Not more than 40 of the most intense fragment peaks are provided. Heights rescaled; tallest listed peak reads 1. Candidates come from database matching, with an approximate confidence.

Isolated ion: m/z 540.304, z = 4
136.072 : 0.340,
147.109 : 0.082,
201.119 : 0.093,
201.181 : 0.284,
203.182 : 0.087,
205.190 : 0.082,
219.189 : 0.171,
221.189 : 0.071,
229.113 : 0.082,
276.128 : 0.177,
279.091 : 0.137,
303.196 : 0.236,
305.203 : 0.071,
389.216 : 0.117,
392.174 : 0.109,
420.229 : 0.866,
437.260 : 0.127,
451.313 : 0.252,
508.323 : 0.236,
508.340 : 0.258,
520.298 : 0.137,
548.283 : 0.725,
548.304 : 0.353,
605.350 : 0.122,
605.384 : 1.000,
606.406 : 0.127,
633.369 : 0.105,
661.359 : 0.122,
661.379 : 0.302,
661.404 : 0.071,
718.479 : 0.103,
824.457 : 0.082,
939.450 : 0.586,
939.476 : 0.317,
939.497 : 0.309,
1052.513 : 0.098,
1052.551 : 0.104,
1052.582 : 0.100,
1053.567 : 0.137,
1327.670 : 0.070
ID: [+304.2054]-DQIYDIFQLLPGK[+304.2054]
Certainty: 0.99
Alternative assignments: n/a
Chemical formula: C87[13C]14H160N22[15N]2O27 | Calculated mass: 2157.2295 Da | Matched intensity: 55% | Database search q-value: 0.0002
Assigned peaks:
internal DI-CO: 201.119
internal DI: 229.113
internal FQ: 276.128
y3²⁺: 303.196
internal IFQ: 389.216
internal IYD: 392.174
b1: 420.229
y1: 451.313
y2: 508.340
a2: 520.298
b2: 548.304
y3: 605.384
a3: 633.369
b3: 661.379
y4: 718.479
b4: 824.457
b5: 939.476
b6: 1052.551
b6+i: 1053.567
b8: 1327.670

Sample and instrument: The material is from Arachis hypogaea. Digestion was done with trypsin. Mass spectrometer used: TripleTOF 5600.